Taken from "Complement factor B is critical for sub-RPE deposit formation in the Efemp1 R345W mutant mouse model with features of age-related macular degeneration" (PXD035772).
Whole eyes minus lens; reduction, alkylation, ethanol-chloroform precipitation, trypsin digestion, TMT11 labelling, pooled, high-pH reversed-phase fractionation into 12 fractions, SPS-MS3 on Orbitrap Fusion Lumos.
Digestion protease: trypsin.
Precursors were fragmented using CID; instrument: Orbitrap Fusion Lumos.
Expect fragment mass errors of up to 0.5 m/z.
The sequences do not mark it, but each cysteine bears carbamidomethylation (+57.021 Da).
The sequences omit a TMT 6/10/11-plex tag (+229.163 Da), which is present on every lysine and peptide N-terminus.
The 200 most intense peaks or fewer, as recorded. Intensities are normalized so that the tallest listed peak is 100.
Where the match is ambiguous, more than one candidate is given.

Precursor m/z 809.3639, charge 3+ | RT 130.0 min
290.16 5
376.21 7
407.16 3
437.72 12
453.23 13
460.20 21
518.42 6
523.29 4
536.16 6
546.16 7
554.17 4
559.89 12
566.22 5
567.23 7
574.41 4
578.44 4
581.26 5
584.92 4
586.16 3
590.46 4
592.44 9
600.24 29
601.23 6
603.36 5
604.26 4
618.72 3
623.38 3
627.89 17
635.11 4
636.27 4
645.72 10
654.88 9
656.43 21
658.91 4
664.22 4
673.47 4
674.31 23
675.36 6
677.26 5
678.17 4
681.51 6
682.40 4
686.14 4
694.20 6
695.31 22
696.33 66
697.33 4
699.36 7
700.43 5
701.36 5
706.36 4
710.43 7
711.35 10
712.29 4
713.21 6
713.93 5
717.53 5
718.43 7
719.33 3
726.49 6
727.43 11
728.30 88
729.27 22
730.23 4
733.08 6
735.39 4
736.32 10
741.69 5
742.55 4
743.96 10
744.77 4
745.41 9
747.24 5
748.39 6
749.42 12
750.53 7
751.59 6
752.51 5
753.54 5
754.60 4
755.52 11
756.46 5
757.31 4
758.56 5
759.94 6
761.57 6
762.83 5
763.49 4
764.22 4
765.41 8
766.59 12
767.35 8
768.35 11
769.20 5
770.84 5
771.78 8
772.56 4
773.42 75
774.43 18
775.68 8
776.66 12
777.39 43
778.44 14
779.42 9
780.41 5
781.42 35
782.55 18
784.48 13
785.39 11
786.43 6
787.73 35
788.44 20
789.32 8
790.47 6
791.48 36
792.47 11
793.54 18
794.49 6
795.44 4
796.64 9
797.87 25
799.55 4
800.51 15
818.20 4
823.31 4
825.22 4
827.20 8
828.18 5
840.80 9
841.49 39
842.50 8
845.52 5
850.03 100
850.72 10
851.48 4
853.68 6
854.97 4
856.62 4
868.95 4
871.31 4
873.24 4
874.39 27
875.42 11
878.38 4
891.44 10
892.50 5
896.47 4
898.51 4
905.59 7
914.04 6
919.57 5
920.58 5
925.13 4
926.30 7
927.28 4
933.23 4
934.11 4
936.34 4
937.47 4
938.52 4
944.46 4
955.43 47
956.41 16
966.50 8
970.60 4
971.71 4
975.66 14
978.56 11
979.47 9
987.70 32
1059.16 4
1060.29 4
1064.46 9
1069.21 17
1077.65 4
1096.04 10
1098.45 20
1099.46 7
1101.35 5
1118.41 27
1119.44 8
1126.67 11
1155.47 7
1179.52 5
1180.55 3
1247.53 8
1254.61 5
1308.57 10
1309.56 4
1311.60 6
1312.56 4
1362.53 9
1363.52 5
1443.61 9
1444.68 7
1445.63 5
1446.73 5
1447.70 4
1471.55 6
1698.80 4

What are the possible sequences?
NSDGAVTW(+3.99)DEYNIQM(+15.99)YDR
Assignment confidence: 0.90

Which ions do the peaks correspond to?
290.16 y2 | 453.23 y3 | 559.89 y8²⁺ | 600.24 y4 | 601.23 y4 M+1 | 603.36 b4 | 654.88 b10²⁺ | 674.31 b5 | 675.36 b5 M+1 | 727.43 b11-H2O²⁺ | 728.30 y5 | 729.27 y5 M+1 | 736.32 b11²⁺ | 745.41 a6 | 773.42 b6 | 774.43 b6 M+1 | 784.48 b12-H2O²⁺ | 793.54 b12²⁺ | 841.49 y6 | 842.50 y6 M+1 | 850.03 b13²⁺ | 874.39 b7 | 875.42 b7 M+1 | 955.43 y7 | 956.41 y7 M+1 | 978.56 b15-H2O²⁺ | 987.70 b15²⁺ | 1064.46 b8 | 1069.21 b16²⁺ | 1118.41 y8 | 1119.44 y8 M+1 | 1126.67 b17²⁺ | 1179.52 b9 | 1180.55 b9 M+1 | 1247.53 y9 | 1308.57 b10 | 1309.56 b10 M+1 | 1362.53 y10 | 1363.52 y10 M+1 | 1698.80 b13